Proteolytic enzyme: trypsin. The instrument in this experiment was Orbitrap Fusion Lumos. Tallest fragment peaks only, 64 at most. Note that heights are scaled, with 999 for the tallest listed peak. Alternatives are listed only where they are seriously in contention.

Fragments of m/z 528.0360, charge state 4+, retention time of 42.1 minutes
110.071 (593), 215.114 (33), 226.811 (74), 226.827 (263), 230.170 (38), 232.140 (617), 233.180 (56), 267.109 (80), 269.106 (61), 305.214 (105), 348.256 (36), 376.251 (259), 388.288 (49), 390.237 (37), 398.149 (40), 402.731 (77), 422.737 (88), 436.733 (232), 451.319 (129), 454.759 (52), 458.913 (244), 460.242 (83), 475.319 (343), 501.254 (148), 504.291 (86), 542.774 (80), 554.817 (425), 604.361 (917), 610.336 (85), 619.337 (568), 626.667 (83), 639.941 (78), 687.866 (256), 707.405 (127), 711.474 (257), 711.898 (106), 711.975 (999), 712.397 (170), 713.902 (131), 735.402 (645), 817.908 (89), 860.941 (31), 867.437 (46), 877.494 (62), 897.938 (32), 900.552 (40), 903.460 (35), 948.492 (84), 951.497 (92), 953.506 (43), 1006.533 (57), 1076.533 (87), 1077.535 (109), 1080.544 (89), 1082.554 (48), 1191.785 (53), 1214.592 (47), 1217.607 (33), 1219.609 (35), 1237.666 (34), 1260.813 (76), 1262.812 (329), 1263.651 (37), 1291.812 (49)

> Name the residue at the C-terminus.
R = arginine.

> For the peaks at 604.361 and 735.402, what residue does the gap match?
A difference of 131.041 is observed; it matches methionine (M), residue mass 131.040.

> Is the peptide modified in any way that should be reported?
Yes (a TMTpro tag on the N-terminus and a TMTpro tag on K10).

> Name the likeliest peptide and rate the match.
(tmtpro)-AVEMHETVEK(tmtpro)DGR [99%]

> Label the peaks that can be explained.
110.071: immonium H | 215.114: y(2)-NH3 | 232.140: y(2) | 267.109: int HE | 269.106: int MH | 305.214: tag ion | 348.256: a(1) | 376.251: b(1) | 390.237: y(4)²⁺ | 398.149: int EMH | 436.733: b(5)²⁺ | 454.759: y(5)²⁺ | 458.913: y(9)³⁺ | 475.319: b(2) | 501.254: b(6)²⁺ | 504.291: y(6)²⁺ | 542.774: b(7)-H2O²⁺ | 554.817: y(7)²⁺ | 604.361: b(3) | 610.336: y(8)-H2O²⁺ | 619.337: y(8)²⁺ | 626.667: b(11)³⁺ | 687.866: y(9)²⁺ | 707.405: a(4) | 735.402: b(4) | 817.908: y(11)²⁺ | 867.437: y(12)²⁺ | 1237.666: y(8)

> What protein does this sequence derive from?
Copper chaperone PCu(A)C (Bd3224, Q6MID7), residues 67 to 79.